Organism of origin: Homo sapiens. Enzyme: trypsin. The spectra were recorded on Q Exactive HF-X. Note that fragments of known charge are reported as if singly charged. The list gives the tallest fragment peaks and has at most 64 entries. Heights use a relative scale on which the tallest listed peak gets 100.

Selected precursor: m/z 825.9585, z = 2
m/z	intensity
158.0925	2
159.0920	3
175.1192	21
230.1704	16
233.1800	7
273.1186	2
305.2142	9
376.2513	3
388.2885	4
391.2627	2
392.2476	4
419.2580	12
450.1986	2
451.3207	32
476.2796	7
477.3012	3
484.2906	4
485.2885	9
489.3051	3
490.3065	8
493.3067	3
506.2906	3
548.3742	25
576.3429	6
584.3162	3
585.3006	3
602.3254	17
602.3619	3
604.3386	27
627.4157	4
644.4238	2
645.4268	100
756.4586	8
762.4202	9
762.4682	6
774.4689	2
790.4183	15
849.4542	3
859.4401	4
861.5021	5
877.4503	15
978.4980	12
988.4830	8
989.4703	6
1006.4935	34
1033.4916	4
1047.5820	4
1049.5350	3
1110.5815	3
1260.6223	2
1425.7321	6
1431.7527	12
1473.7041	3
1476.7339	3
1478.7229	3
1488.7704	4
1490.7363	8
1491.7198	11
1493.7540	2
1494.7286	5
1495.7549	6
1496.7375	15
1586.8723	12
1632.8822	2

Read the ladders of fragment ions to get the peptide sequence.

With m/z 825.9585 and charge 2+, the precursor has a neutral mass of 1649.902 Da.

Here is the y series, read from the C-terminus and starting from water plus a proton (19.018):
y1 451.3207: +432.3029 = K(+304.21)
y2 548.3742: +97.0535 = P
y3 645.4268: +97.0526 = P
y4 774.4689: +129.0421 = E
y5 861.5021: +87.0332 = S
y6 1047.5820: +186.0799 = W
Interval from the last y ion to the full peptide (MH+): 603.33 = residues left unassigned

Start at 1.007 (a proton) and follow the b series from the N-terminus:
b1 419.2580: +418.2507 = N with the terminal +304.21
b2 476.2796: +57.0216 = G
b3 604.3386: +128.0590 = Q
b4 790.4183: +186.0797 = W
b5 877.4503: +87.0320 = S
b6 1006.4935: +129.0432 = E
End of the b ladder to MH+ - H2O: 626.41 = residues left unassigned

The match is the peptide [TMTpro]-NGQWSEPPK[TMTpro]. Its calculated mass is 1649.902 Da.

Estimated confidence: near certain
Fragment annotation: 645.4268 (y3); 1006.4935 (b6); 451.3207 (y1); 604.3386 (b3); 548.3742 (y2); 877.4503 (b5); 790.4183 (b4); 419.2580 (b1); 978.4980 (a6); 305.2142 (whole tag); 762.4202 (a4); 988.4830 (b6-H2O); 756.4586 (y4-H2O); 476.2796 (b2); 576.3429 (a3); 989.4703 (b6-NH3); 861.5021 (y5); 859.4401 (b5-H2O); 627.4157 (y3-H2O); 1047.5820 (y6); 849.4542 (a5); 159.0920 (Imm-W); 774.4689 (y4); 391.2627 (a1)